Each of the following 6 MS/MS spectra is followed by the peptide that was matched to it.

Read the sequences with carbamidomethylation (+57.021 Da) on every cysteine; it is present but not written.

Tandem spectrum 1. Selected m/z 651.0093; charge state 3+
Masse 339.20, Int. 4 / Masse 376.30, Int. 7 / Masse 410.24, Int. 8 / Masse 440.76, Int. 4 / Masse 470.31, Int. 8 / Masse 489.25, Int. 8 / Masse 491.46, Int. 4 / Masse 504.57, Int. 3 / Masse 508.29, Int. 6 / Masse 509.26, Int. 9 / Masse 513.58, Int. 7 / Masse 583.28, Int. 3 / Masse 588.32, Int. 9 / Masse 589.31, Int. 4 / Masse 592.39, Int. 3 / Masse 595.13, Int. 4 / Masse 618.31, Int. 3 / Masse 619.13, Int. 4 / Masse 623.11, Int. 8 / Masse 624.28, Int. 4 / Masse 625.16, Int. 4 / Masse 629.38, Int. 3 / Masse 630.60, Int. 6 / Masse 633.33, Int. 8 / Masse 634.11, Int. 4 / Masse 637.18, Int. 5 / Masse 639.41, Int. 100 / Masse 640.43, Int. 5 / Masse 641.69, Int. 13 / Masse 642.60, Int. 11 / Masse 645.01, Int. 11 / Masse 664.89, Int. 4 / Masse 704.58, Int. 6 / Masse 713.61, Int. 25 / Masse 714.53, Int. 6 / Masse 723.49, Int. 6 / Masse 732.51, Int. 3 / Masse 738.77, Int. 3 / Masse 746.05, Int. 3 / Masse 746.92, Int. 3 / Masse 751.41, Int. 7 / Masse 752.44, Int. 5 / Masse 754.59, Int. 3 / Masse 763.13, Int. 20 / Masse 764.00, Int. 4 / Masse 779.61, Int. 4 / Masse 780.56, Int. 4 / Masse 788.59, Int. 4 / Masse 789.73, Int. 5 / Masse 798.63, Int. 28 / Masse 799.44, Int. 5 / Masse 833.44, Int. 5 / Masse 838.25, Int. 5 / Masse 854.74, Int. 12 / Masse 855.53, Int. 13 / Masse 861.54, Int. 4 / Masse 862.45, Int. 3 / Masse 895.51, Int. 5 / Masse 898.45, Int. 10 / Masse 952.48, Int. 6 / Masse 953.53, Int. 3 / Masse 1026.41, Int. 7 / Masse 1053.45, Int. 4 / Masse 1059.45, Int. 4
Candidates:
1. QNIAVDKETGGSYVITQK: 99%
Calculated monoisotopic mass: 1950.0058 Da | Bond coverage: 9 of 17
Annotated peaks: 410.24 b4-17; 489.25 y4; 508.29 b5-18; 509.26 b5-17 or y14(3+); 588.32 y5; 589.31 y5 isotope; 645.01 parent-18(3+); 713.61 y13(2+); 763.13 y14(2+); 798.63 y15(2+); 854.74 y16(2+); 895.51 y8; 898.45 b8; 952.48 y9; 953.53 y9 isotope; 1053.45 y10

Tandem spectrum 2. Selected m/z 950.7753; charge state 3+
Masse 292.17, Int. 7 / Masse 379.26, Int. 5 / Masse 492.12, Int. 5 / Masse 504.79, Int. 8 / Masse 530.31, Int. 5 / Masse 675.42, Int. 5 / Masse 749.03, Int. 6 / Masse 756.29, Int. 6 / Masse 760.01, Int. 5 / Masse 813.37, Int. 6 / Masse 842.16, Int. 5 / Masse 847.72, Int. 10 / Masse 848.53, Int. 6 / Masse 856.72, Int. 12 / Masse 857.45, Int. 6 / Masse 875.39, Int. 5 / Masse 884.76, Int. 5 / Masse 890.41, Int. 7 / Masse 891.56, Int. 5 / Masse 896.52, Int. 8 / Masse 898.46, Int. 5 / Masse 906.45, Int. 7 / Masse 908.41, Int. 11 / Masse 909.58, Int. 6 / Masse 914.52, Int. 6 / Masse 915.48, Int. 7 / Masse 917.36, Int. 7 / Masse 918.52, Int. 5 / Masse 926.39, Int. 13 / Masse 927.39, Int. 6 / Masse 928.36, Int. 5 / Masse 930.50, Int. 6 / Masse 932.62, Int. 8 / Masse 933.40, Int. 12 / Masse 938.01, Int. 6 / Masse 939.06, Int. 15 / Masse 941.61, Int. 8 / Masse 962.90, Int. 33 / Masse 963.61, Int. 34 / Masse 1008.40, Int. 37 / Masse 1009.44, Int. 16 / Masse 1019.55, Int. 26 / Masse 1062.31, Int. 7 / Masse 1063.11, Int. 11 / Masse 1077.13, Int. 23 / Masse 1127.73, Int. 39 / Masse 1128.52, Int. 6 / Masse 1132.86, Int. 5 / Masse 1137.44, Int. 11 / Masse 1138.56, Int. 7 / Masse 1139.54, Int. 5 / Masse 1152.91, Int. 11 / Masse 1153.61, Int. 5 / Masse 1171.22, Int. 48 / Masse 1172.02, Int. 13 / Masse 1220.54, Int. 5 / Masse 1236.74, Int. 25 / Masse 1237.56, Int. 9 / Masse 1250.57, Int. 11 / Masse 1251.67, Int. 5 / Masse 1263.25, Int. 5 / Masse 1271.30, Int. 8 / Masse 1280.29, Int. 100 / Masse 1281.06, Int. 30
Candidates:
1. YQSMSTDIPDTDFVLEPHIEEIDR: 99%
Calculated monoisotopic mass: 2849.3066 Da | Bond coverage: 14 of 23
Annotated peaks: 292.17 b2; 379.26 b3; 492.12 b4-18; 504.79 y8(2+); 675.42 y11(2+); 749.03 y12(2+); 756.29 y6-18; 813.37 b7; 856.72 y14(2+); 908.41 b8-18; 909.58 b8-18 isotope; 914.52 y15(2+); 926.39 b8; 927.39 b8 isotope; 962.90 y16(2+); 1008.40 y8; 1009.44 y8 isotope; 1019.55 y17(2+); 1077.13 y18(2+); 1127.73 y19(2+); 1137.44 y9; 1171.22 y20(2+); 1236.74 y21(2+); 1250.57 y10; 1251.67 y10 isotope; 1280.29 y22(2+)

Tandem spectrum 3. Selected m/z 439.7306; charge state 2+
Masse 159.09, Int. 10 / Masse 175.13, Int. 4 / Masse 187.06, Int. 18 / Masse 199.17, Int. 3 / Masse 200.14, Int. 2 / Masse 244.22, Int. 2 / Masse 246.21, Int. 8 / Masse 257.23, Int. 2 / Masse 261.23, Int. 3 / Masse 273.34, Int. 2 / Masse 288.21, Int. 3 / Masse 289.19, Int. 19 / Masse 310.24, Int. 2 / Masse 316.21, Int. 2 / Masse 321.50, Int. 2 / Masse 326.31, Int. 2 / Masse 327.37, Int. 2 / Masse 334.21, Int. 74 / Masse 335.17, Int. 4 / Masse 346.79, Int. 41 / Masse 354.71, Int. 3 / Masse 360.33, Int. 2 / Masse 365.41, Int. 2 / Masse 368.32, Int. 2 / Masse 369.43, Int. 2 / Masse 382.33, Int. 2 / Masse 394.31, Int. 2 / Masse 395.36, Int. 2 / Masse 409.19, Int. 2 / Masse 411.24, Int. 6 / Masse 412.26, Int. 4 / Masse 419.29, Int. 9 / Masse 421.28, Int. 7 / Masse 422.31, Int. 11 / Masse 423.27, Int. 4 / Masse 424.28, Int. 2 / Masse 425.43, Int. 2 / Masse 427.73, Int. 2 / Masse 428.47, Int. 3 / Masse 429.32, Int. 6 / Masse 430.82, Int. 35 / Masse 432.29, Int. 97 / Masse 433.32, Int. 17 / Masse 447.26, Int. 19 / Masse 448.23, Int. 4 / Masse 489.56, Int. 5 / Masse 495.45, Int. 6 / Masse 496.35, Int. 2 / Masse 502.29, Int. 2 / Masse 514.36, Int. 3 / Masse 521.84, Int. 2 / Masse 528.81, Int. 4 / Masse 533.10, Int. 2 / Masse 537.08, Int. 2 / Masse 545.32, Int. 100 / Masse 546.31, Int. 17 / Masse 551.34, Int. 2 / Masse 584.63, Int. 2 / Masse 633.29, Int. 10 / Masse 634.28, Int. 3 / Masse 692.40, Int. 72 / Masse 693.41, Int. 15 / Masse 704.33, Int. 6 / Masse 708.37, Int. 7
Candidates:
1. DAFIWAR: 99%
Calculated monoisotopic mass: 877.4446 Da | Bond coverage: 5 of 6
Annotated peaks: 175.13 y1; 187.06 b2; 246.21 y2; 316.21 b3-18; 334.21 b3; 346.79 y5(2+); 430.82 parent-18(2+); 432.29 y3; 433.32 y3 isotope; 447.26 b4; 448.23 b4 isotope; 545.32 y4; 546.31 y4 isotope; 633.29 b5; 634.28 b5 isotope; 692.40 y5; 693.41 y5 isotope; 704.33 b6

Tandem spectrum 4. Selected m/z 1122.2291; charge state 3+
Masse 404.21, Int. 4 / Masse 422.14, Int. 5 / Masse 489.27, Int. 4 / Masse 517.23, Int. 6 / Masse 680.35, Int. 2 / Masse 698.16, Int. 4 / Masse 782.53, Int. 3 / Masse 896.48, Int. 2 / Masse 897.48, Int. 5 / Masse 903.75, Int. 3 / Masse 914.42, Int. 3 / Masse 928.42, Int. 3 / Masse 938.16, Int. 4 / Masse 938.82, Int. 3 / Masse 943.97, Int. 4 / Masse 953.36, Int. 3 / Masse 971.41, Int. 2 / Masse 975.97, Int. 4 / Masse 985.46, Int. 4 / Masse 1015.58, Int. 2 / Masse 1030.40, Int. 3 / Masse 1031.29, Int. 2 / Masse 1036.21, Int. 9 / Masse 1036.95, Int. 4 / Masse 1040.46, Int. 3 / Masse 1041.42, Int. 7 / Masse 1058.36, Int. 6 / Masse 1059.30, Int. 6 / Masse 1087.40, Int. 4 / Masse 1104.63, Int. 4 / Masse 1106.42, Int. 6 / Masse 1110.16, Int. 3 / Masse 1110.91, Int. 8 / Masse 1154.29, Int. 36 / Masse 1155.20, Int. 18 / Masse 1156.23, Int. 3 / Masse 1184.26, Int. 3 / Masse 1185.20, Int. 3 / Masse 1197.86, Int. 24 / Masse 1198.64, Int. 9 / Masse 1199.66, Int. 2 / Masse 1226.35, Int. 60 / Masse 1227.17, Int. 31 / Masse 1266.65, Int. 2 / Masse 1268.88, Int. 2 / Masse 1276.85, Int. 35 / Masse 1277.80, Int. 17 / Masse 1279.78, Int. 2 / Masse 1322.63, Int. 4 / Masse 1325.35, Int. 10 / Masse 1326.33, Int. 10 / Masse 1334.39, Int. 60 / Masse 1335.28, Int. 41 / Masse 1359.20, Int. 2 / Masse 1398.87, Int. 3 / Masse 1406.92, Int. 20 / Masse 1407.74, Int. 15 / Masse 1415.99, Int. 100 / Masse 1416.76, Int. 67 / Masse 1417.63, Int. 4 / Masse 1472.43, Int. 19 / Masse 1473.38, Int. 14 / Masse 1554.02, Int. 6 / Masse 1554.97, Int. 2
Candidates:
1. EEYIYDTGSPELLALTAVSHLVEGTVTAEEK: 90%
Calculated monoisotopic mass: 3363.6610 Da | Bond coverage: 8 of 30
Annotated peaks: 404.21 b3-18; 422.14 b3; 517.23 b4-18; 680.35 b5-18; 698.16 b5; 914.42 b7; 953.36 b8-18; 971.41 b8; 1036.21 y29(3+); 1040.46 b9-18; 1058.36 b9; 1154.29 y22(2+); 1197.86 y23(2+); 1226.35 y24(2+); 1276.85 y25(2+); 1325.35 y26-18(2+); 1334.39 y26(2+); 1406.92 y27-18(2+); 1415.99 y27(2+); 1472.43 y28(2+); 1554.02 y29(2+)

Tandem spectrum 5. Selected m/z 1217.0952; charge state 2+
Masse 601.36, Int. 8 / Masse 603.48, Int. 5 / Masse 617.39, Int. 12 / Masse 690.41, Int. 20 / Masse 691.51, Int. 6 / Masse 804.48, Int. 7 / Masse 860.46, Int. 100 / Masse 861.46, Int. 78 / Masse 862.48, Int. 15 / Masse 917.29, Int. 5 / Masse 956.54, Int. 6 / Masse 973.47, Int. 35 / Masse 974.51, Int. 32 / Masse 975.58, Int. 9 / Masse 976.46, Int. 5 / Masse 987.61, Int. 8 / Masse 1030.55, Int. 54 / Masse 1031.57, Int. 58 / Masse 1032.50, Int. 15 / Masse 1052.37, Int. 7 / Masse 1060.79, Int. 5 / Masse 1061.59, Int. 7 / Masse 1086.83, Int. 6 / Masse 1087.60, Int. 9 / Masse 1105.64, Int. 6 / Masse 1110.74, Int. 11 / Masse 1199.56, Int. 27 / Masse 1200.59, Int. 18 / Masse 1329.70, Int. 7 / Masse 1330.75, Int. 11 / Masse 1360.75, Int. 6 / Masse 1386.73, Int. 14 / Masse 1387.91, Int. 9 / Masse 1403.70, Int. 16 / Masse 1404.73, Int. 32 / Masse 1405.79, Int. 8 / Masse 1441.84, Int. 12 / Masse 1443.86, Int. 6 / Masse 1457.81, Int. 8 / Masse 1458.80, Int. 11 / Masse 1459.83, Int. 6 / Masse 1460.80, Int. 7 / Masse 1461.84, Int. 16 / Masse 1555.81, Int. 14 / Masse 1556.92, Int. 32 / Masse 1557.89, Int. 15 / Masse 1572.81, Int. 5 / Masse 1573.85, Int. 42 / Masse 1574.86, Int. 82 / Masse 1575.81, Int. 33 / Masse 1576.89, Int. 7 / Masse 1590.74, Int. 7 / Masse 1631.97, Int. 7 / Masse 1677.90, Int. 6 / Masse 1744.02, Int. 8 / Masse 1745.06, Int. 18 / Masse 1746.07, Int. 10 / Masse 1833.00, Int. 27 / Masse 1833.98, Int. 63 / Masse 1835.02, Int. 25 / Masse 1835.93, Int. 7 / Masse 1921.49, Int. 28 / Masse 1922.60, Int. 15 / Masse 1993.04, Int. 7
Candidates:
1. TLVEASPYDQIWGIGLSEDDPK: 90%
Calculated monoisotopic mass: 2432.1747 Da | Bond coverage: 10 of 21 | Protein: Enolase 4 (CGI_10020230, K1R4Q0)
Annotated peaks: 601.36 b6; 603.48 y5; 690.41 y6; 691.51 y6 isotope; 860.46 y8; 956.54 y9-17; 973.47 y9; 976.46 b9; 1030.55 y10; 1060.79 y19(2+); 1087.60 b10-17; 1199.56 y11-17 or b11-18; 1329.70 y12; 1386.73 b12-17; 1387.91 b12-17 isotope; 1403.70 b12; 1443.86 b13-17; 1457.81 y13; 1460.80 b13; 1555.81 b14-18 or y14-17; 1572.81 y14; 1573.85 b14; 1744.02 b16; 1833.00 y16

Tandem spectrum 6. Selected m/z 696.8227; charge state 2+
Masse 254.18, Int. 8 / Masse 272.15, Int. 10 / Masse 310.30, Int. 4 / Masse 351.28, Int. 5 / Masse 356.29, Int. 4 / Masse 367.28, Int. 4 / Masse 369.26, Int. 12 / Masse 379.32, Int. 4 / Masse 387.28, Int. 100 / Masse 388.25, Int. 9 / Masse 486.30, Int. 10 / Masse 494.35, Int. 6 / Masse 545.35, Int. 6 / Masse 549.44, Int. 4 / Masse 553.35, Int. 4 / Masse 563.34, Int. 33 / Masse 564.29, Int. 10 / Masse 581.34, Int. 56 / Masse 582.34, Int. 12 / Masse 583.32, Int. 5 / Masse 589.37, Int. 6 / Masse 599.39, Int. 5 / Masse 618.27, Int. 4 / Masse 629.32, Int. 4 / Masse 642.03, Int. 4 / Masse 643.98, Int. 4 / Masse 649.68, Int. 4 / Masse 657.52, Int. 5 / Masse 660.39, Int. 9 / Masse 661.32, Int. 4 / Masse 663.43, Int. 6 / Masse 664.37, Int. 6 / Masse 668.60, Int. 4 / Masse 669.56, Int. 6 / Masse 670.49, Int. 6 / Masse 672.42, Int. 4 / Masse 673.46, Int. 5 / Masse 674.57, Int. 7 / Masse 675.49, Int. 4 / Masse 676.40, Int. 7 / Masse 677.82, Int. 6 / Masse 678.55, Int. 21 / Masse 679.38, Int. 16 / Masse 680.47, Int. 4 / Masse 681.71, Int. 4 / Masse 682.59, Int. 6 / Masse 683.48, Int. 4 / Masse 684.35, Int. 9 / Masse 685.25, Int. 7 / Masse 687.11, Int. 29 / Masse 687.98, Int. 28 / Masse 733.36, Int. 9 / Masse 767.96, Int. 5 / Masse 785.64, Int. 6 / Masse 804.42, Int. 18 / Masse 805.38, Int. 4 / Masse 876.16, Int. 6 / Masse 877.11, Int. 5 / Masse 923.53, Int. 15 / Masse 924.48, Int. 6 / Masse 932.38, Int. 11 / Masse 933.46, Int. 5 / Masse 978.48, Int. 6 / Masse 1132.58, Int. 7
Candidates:
1. MESLQADNDITR: 90%
Calculated monoisotopic mass: 1391.6351 Da | Bond coverage: 5 of 11
Annotated peaks: 367.28 y6(2+); 486.30 y4-18; 589.37 b5; 618.27 y5; 660.39 b6; 661.32 b6 isotope; 733.36 y6; 804.42 y7; 805.38 y7 isotope; 932.38 y8; 933.46 y8 isotope; 1132.58 y10

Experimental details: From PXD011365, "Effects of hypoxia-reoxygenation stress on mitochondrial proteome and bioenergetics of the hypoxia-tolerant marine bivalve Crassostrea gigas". Source species: Magallana gigas. The protein sample was treated with trypsin for digestion. Fragments were measured at unit resolution, so match them within 0.5 m/z.